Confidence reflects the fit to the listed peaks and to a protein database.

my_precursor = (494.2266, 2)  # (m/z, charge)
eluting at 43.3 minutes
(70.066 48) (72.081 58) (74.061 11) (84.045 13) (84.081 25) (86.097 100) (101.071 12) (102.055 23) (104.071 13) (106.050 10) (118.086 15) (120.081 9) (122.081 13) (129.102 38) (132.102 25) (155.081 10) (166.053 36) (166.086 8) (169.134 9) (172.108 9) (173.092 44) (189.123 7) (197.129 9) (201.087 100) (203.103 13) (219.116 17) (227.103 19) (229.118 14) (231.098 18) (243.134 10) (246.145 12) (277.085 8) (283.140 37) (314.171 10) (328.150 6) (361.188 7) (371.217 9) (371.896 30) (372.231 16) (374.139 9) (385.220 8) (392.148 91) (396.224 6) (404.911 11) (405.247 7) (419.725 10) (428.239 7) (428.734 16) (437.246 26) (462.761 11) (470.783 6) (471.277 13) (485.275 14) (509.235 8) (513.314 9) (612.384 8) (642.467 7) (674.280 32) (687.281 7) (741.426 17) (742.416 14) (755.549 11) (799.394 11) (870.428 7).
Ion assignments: {"70.066": "Imm-P", "84.045": "Imm-E-H2O", "86.097": "Imm-L/I", "101.071": "Imm-Q", "102.055": "Imm-E", "166.053": "y1", "173.092": "a2", "201.087": "b2", "231.098": "y2-CH4SO", "277.085": "y2-H2O", "283.140": "internal-PGQ", "314.171": "b3", "328.150": "y3-CH4SO", "374.139": "y3-H2O", "392.148": "y3", "396.224": "internal-LPGQ", "509.235": "internal-PGQPE", "674.280": "y6"}
First choice: AELPGQPEM(ox)
Certainty: 0.99
Modifications: oxidation on M9; Formula: C41H66N10O16S; Calculated monoisotopic mass: 986.4379 Da; Precursor mass error: +0.8 ppm; Matched intensity: 49%; Backbone bonds with an ion: 4 of 8; Source protein: Ras-responsive element-binding protein 1 (RREB1, Q92766); Protein positions: 584-592; Organism: Homo sapiens; Measured neutral mass: 986.439 Da

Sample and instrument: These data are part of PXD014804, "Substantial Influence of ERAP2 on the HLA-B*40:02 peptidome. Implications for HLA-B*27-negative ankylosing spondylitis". Derived from Homo sapiens. Experimental condition: strain: HMy2.C1R transfected with HLA-B*40:02; material: B lymphoblastoid cells; extract: HLA class I-bound peptides (W6/32 immunoaffinity, acid elution). Measurement was carried out with no protease digestion. The spectra come from Q Exactive, and fragmentation was by HCD.